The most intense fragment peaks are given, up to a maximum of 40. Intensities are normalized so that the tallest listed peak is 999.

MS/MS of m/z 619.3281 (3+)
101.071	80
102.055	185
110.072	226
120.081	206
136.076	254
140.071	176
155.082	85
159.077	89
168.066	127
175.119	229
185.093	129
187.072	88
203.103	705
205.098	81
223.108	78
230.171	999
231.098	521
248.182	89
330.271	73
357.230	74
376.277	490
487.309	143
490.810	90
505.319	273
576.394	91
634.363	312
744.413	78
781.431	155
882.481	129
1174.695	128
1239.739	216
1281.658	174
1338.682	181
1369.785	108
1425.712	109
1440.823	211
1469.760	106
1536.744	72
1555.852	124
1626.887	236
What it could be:
- TEADAEK[+229.1629]TFEEK[+229.1629]	confident, 99%
Theoretical neutral mass: 1854.9617 Da | Precursor error: +0.4 ppm | Intensity explained: 55% | Bond coverage: 7 of 11 | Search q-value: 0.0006 | From protein: Nucleolin (NCL, P19338) | Position in protein: 438-449 | Species: Homo sapiens | Precursor neutral mass: 1854.962 Da
Peak assignments: 102.055: imm(E), 120.081: imm(F), 203.103: a2, 230.171: tag ion, 231.098: b2, 376.277: y1, 487.309: y2-H2O, 505.319: y2, 634.363: y3, 781.431: y4, 882.481: y5, 1239.739: y6

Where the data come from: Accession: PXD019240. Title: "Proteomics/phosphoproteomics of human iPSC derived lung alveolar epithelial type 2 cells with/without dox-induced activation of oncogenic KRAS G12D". Source organism: Homo sapiens. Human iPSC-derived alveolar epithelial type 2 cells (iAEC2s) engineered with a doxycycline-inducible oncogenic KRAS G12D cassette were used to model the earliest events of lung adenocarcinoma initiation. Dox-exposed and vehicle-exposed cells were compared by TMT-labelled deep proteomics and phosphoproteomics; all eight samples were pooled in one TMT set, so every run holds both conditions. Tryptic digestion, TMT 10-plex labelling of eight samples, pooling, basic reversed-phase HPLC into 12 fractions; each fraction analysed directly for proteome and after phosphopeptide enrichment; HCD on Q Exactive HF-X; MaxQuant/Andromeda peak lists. The sample: strain: iPSC line with NKX2-1 GFP and SFTPC tdTomato reporters; material: iPSC-derived alveolar epithelial type 2 cells; genotype: doxycycline-inducible KRAS G12D in AAVS1; extract: whole proteome; tmt mix: doxycycline vs vehicle. The proteins underwent trypsin digestion. Recorded on Q Exactive HF-X. The peak lists were processed by MaxQuant, which moves fragments of known charge to their 1+ m/z.